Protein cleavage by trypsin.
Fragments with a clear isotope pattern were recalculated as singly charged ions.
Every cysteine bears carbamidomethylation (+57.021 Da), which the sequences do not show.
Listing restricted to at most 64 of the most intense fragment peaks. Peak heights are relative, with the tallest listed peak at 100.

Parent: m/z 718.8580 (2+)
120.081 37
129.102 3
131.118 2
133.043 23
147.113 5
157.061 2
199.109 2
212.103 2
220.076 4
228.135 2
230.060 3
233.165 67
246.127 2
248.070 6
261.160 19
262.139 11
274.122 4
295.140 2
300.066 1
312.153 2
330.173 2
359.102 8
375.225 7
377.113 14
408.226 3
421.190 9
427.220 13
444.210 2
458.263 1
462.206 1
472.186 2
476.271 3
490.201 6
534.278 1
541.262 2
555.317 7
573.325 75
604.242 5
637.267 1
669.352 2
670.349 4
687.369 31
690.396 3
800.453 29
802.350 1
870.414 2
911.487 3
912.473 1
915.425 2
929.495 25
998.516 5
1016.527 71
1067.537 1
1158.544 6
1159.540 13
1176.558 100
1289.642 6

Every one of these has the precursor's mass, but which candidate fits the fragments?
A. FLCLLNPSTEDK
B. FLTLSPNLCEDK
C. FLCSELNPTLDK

Select C (FLCSELNPTLDK). Count of matched b and y ions: 8 for A, 5 for B and 14 for C.

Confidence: high, 99%
Peaks accounted for: immonium F = 120.081, y1-H2O = 129.102, immonium C(cam) = 133.043, y1 = 147.113, internal-PT = 199.109, internal-NP = 212.103, internal-CS-CO = 220.076, internal-LN = 228.135, internal-CS-H2O = 230.060, a2 = 233.165, internal-LC-CO = 246.127, internal-CS = 248.070, b2 = 261.160, y2 = 262.139, internal-LC = 274.122, internal-CSE-H2O = 359.102, y3 = 375.225, internal-CSE = 377.113, b3 = 421.190, internal-PTLD = 427.220, internal-SELN = 444.210, y4-H2O = 458.263, y4 = 476.271, internal-LCSE = 490.201, y5-H2O = 555.317, y5 = 573.325, b5 = 637.267, y6-H2O = 669.352, y6 = 687.369, y7 = 800.453, y8-H2O = 911.487, y8-NH3 = 912.473, y8 = 929.495, y9-H2O = 998.516, y9 = 1016.527, b10-NH3 = 1158.544, y10-NH3 = 1159.540, y10 = 1176.558, y11 = 1289.642